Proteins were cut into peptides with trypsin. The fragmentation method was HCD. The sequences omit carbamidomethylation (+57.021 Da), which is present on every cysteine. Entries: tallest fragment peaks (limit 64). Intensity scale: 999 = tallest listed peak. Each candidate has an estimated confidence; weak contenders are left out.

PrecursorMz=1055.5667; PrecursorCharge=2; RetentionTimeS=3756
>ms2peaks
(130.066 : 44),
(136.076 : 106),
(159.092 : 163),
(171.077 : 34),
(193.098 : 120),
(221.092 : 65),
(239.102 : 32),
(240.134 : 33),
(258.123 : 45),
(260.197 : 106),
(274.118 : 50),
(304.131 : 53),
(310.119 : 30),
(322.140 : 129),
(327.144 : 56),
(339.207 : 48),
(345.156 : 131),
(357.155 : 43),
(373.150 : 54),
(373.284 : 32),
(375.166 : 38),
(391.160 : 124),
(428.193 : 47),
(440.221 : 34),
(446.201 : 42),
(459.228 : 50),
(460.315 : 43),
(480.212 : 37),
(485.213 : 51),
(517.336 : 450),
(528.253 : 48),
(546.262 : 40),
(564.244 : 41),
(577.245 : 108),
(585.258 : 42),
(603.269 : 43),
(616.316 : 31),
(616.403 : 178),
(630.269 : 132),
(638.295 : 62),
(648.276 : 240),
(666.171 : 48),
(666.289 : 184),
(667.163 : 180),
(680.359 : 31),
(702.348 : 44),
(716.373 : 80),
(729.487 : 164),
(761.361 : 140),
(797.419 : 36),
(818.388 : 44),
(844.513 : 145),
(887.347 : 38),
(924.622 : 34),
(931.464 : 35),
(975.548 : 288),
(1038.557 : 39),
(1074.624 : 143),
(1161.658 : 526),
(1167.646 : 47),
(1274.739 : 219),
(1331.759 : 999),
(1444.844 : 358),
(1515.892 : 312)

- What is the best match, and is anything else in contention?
  GYTSWAIGLSVMDLVGSILK
Match confidence: 99%

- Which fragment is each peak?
  y2 = 260.197, y3 = 373.284, y4 = 460.315, y5 = 517.336, y6 = 616.403, y7 = 729.487, y8 = 844.513, y9 = 975.548, y10 = 1074.624, y11 = 1161.658, y12 = 1274.739, y13 = 1331.759, y14 = 1444.844, y15 = 1515.892, b2 = 221.092, b3 = 322.140, b6 = 666.289, b3-H2O = 304.131, b4-H2O = 391.160, b5-H2O = 577.245, b6-H2O = 648.276, b7-H2O = 761.361, b8-H2O = 818.388, b9-H2O = 931.464, a2 = 193.098, a6 = 638.295, int WA = 258.123, int SW = 274.118, int SWA-H2O = 327.144, int SWA = 345.156, int TSW-H2O = 357.155, int TSW = 375.166, int TSWA = 446.201, int VMDL = 459.228, immonium Y = 136.076, immonium W = 159.092

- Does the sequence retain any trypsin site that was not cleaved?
  None were missed.

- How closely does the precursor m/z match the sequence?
  The calculated value is m/z 1055.5663, and the resulting error is +0.4 ppm.